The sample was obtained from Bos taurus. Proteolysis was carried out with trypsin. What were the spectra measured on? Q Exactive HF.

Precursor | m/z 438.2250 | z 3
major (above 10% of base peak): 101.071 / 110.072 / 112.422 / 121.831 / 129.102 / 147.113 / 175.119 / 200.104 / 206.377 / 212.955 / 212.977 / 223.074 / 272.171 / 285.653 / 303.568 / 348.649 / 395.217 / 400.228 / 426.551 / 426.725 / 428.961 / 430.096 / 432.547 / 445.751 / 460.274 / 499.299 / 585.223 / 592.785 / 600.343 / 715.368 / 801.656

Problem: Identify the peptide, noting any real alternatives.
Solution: KGSTSHDTVQPR 99%

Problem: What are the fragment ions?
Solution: 175.119 = y1 +R; 272.171 = y2 +P; 400.228 = y3 +Q; 499.299 = y4 +V; 600.343 = y5 +T; 715.368 = y6 +D; 426.725 = y7^2 +H; 592.785 = y11^2; 348.649 = b7-17^2; 432.547 = precursor-17^3; 101.071 = immonium Q; 110.072 = immonium H

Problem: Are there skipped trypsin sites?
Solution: Yes; the enzyme missed 1, after K1.

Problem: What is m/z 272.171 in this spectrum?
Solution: m/z 272.171 represents y2, namely the last 2 residues (PR), charge 1+.

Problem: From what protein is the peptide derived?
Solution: RALBP1 associated Eps domain containing 1 (REPS1, F6Q4T4), residues 141 to 152.

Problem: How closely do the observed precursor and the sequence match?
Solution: From the calculated m/z, 438.2250, an error of 0.0 ppm follows.